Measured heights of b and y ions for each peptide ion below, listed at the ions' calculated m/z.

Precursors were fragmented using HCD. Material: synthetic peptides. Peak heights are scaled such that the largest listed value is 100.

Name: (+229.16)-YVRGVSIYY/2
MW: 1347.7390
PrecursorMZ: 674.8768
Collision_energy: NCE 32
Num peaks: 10
182.081 21 y1
345.145 50 y2
393.234 7 b1
446.266 36 b6^2
492.302 7 b2
502.808 50 b7^2
584.340 100 b8^2
891.525 14 b6
956.520 7 y8
1004.609 21 b7

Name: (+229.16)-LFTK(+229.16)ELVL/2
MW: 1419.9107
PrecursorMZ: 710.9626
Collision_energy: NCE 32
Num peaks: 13
231.170 3 y2
343.254 21 b1
344.254 3 y3
474.818 6 b4^2
490.323 6 b2
539.339 38 b5^2
539.839 21 y7^2
591.370 3 b3
595.881 83 b6^2
645.415 100 b7^2
830.555 2 y5
931.603 5 y6
1078.671 10 y7

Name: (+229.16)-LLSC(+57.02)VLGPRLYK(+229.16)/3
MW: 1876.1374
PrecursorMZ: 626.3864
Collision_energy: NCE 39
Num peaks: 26
343.254 100 b1
376.276 60 y1
453.292 14 y5^2
456.338 41 b2
481.803 16 y6^2
538.345 12 y7^2
539.339 62 y2
543.370 22 b3
587.879 8 y8^2
613.368 24 b9^2
652.423 40 y3
667.894 11 y9^2
669.910 4 b10^2
703.401 54 b4
711.410 36 y10^2
751.442 7 b11^2
767.952 66 y11^2
802.469 42 b5
905.577 2 y5
915.553 21 b6
962.598 6 y6
972.575 13 b7
1069.628 1 b8
1075.682 4 y7
1334.782 1 y9
1421.814 1 y10

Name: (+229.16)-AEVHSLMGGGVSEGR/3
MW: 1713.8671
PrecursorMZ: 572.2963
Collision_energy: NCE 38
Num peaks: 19
175.119 12 y1
232.140 24 y2
301.207 5 b1
333.692 95 b4^2
361.183 4 y3
377.208 92 b5^2
430.250 53 b2
433.750 12 b6^2
448.215 8 y4
529.318 100 b3
584.803 4 b10^2
604.305 8 y6
661.326 17 y7
666.377 10 b4
718.348 82 y8
753.409 7 b5
849.388 65 y9
962.472 22 y10
1049.504 20 y11

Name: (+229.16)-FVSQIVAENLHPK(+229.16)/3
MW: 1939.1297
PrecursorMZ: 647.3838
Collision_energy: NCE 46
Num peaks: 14
237.168 1 y2^2
305.697 2 y3^2
376.276 53 y1
377.239 21 b1
473.328 100 y2
476.307 16 b2
563.339 13 b3
610.387 3 y3
691.398 62 b4
804.482 27 b5
903.550 7 b6
974.587 4 b7
1103.630 2 b8
1217.673 2 b9

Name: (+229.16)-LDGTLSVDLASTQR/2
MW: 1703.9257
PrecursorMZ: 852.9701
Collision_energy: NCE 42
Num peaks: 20
175.119 100 y1
303.178 15 y2
343.254 41 b1
404.225 12 y3
458.281 84 b2
491.257 13 y4
515.303 17 b3
562.294 11 y5
616.350 49 b4
675.378 88 y6
729.434 28 b5
790.405 6 y7
816.466 25 b6
915.535 5 b7
976.506 8 y9
1030.562 38 b8
1089.590 6 y10
1143.646 4 b9
1247.659 13 y12
1362.686 3 y13

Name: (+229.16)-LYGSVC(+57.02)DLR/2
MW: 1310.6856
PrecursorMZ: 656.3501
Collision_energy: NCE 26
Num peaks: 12
175.119 7 y1
288.203 100 y2
343.254 11 b1
506.318 6 b2
563.339 2 b3
650.371 4 b4
749.440 4 b5
806.383 6 y7
909.470 3 b6
969.446 12 y8
1024.497 94 b7
1137.581 5 b8

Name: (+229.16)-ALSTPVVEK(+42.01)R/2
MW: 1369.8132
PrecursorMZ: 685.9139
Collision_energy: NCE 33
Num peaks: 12
175.119 92 y1
301.207 92 b1
345.224 100 y2
414.291 64 b2
501.323 43 b3
602.371 64 b4
769.457 44 y6
798.492 29 b6
897.561 20 b7
957.536 27 y8
1026.603 18 b8
1070.620 17 y9